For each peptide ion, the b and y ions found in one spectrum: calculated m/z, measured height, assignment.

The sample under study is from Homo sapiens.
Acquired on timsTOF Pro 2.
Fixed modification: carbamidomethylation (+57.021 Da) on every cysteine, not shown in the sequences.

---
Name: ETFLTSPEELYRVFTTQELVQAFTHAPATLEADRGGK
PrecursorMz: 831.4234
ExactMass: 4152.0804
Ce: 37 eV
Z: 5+
masses: [231.098, 378.166, 417.257, 473.751, 491.250, 532.284, 592.298, 593.315, 603.321, 661.844, 679.330, 732.363, 785.902, 821.421, 845.448, 856.930, 885.450, 934.984, 957.978, 991.526, 1017.532, 1022.007, 1056.048, 1086.528, 1114.585, 1120.077, 1143.070, 1170.601, 1256.634, 1310.615, 1423.729]
heights: [43, 100, 24, 33, 62, 26, 24, 43, 34, 34, 27, 23, 46, 29, 19, 29, 28, 34, 27, 9, 29, 25, 68, 25, 42, 30, 4, 43, 12, 37, 20]
label: ["b2", "b3", "y4", "y9^2+", "b4", "y5", "b5", "y12^2+", "y6", "y13^2+", "b6", "y7", "y15^2+", "y16^2+", "y8", "b14^2+", "y17^2+", "y18^2+", "b16^2+", "y19^2+", "y10", "b17^2+", "y20^2+", "b18^2+", "y11", "y21^2+", "b19^2+", "y22^2+", "b21^2+", "b11", "y14"]

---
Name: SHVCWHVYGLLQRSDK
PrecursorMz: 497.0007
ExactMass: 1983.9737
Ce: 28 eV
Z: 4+
masses: [225.098, 324.167, 349.172, 404.171, 453.706, 458.764, 484.197, 505.273, 535.237, 540.296, 563.748, 589.830, 620.290, 633.331, 658.359, 670.277, 746.416, 751.399, 807.336, 831.414, 859.500, 862.428, 906.404, 916.521, 1079.584]
heights: [24, 18, 30, 39, 9, 21, 41, 50, 41, 100, 29, 30, 38, 31, 50, 27, 34, 13, 17, 7, 24, 19, 18, 30, 21]
label: ["b2", "b3", "y3", "b6^2+", "b7^2+", "y8^2+", "b4", "y4", "b8^2+", "y9^2+", "b9^2+", "y10^2+", "b10^2+", "y5", "y11^2+", "b5", "y6", "y12^2+", "b6", "y13^2+", "y7", "b14^2+", "b7", "y8", "y9"]

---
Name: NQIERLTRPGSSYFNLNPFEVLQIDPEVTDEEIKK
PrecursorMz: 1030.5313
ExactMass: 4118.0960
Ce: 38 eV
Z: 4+
masses: [388.292, 594.311, 646.377, 651.825, 772.396, 862.452, 878.472, 938.987, 996.008, 1065.054, 1118.069, 1182.590, 1187.615, 1232.124, 1288.666, 1302.642, 1352.696, 1409.238, 1415.726, 1466.751]
heights: [33, 58, 38, 41, 45, 30, 48, 36, 60, 54, 52, 100, 44, 39, 35, 36, 46, 44, 34, 36]
label: ["y3", "y10^2+", "y5", "y11^2+", "y13^2+", "y7", "y15^2+", "b16^2+", "b17^2+", "y18^2+", "b19^2+", "b20^2+", "y10", "b21^2+", "b22^2+", "y11", "b23^2+", "b24^2+", "y12", "b25^2+"]

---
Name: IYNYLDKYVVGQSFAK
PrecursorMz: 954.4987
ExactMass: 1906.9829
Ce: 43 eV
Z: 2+
masses: [365.218, 391.198, 452.250, 554.261, 637.330, 667.345, 736.399, 782.372, 835.467, 910.467, 998.531, 1073.530, 1126.625, 1172.599, 1241.652, 1271.667, 1456.747, 1517.800, 1631.843]
heights: [54, 68, 90, 58, 77, 51, 100, 89, 67, 33, 50, 42, 7, 48, 30, 46, 49, 33, 58]
label: ["y3", "b3", "y4", "b4", "y6", "b5", "y7", "b6", "y8", "b7", "y9", "b8", "y10", "b9", "y11", "b10", "b12", "y13", "y14"]

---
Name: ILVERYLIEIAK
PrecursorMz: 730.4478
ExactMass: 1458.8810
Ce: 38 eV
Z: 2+
masses: [218.150, 227.175, 331.234, 455.286, 460.277, 573.361, 611.388, 686.445, 774.451, 849.508, 887.535, 1000.619, 1005.609, 1129.662, 1134.652, 1233.720, 1242.746, 1313.783, 1346.804]
heights: [17, 17, 22, 14, 29, 32, 12, 18, 11, 12, 34, 30, 14, 100, 8, 9, 18, 14, 24]
label: ["y2", "b2", "y3", "b4", "y4", "y5", "b5", "y6", "b6", "y7", "b7", "b8", "y8", "b9", "y9", "y10", "b10", "b11", "y11"]